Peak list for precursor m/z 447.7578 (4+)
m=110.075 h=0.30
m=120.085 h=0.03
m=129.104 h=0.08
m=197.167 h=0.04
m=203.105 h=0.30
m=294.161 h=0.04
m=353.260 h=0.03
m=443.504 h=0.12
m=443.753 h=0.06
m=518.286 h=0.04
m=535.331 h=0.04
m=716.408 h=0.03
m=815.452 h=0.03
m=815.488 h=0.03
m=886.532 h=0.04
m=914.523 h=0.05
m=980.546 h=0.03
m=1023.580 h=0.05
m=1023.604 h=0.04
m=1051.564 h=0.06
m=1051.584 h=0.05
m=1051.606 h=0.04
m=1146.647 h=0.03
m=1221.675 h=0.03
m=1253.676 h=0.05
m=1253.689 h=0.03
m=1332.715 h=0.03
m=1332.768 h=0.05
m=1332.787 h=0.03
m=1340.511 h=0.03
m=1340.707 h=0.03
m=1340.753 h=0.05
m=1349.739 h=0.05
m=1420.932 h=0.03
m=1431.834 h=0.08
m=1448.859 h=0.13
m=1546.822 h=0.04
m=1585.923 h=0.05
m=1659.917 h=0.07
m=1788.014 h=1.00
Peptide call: KIGVHAFQQRLAVHPS, fairly high, 90%
PTMs: none
Elemental formula: C81H130N26O20
Precursor mass error: +3.7 ppm
Bond coverage: 7 of 15
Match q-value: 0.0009
Taxon: Homo sapiens
Residues the ladder does not order: G3-H5, A6-F7, Q8-A12, P15-S16
Explained peaks:
m=110.075 h=0.30 (?)
m=120.085 h=0.03 (?)
m=129.104 h=0.08 (?)
m=197.167 h=0.04 (?)
m=203.105 h=0.30 (y2)
m=294.161 h=0.04 (int. GVH)
m=353.260 h=0.03 (?)
m=443.504 h=0.12 (precursor-NH3++++)
m=443.753 h=0.06 (precursor-NH3++++ isotope)
m=518.286 h=0.04 (y9++)
m=535.331 h=0.04 (b5)
m=716.408 h=0.03 (b13-NH3++)
m=815.452 h=0.03 (?)
m=815.488 h=0.03 (?)
m=886.532 h=0.04 (?)
m=914.523 h=0.05 (?)
m=980.546 h=0.03 (?)
m=1023.580 h=0.05 (?)
m=1023.604 h=0.04 (?)
m=1051.564 h=0.06 (?)
m=1051.584 h=0.05 (?)
m=1051.606 h=0.04 (?)
m=1146.647 h=0.03 (?)
m=1221.675 h=0.03 (?)
m=1253.676 h=0.05 (y11)
m=1253.689 h=0.03 (?)
m=1332.715 h=0.03 (?)
m=1332.768 h=0.05 (b12-NH3)
m=1332.787 h=0.03 (?)
m=1340.511 h=0.03 (?)
m=1340.707 h=0.03 (?)
m=1340.753 h=0.05 (?)
m=1349.739 h=0.05 (b12)
m=1420.932 h=0.03 (?)
m=1431.834 h=0.08 (b13-NH3)
m=1448.859 h=0.13 (b13)
m=1546.822 h=0.04 (y14)
m=1585.923 h=0.05 (b14)
m=1659.917 h=0.07 (y15)
m=1788.014 h=1.00 (precursor)

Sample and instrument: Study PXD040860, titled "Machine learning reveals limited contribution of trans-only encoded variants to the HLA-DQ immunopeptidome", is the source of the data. Sample origin: Homo sapiens. Recorded for this sample: run type: fraction series; strain: IHW09100; material: HLA-homozygous B lymphoblastoid cells; medium: RPMI with 15% fetal bovine serum and sodium pyruvate; extract: HLA-DQ-bound peptides (SPVL3 antibody affinity eluate); fraction: RP-HPLC fraction 19. These are peptides measured without any protease digest. The spectra were recorded on TripleTOF 5600.